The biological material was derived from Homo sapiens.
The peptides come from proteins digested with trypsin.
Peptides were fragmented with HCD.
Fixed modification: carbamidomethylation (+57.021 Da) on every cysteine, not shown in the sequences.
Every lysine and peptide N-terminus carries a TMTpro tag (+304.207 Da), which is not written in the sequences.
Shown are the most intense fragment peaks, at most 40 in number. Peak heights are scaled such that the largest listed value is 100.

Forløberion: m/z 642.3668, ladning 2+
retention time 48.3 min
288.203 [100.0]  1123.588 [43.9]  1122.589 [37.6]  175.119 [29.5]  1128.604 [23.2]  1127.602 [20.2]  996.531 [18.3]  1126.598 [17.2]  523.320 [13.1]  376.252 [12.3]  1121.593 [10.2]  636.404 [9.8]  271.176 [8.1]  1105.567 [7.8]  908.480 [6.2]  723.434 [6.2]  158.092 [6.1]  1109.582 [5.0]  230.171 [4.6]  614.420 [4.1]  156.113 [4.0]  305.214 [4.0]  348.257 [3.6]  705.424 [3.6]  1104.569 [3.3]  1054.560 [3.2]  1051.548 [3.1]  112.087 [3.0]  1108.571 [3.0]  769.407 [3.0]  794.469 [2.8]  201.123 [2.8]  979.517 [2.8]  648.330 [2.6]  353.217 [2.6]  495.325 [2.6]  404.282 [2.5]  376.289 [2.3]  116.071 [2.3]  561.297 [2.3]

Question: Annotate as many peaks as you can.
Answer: 175.119 [y1], 288.203 [y2], 561.297 [y5], 648.330 [y6], 908.480 [y8], 376.252 [b1], 523.320 [b2], 636.404 [b3], 723.434 [b4], 794.469 [b5], 996.531 [b7], 158.092 [y1-NH3], 271.176 [y2-NH3], 705.424 [b4-H2O], 348.257 [a1], 495.325 [a2], 201.123 [internal-LS], 112.087 [R-NH3 immonium], 305.214 [cleaved tag]

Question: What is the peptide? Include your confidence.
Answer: AFLSASDLR - near certain

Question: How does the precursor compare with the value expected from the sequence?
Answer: The deviation from the calculated m/z of 642.3676 is -1.2 ppm.

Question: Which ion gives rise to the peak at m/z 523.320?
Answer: m/z 523.320, ion b2, the first 2 residues (AF), charge 1+.

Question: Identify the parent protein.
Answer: Zinc finger protein 668 (ZNF668, Q96K58), residues 580 to 588.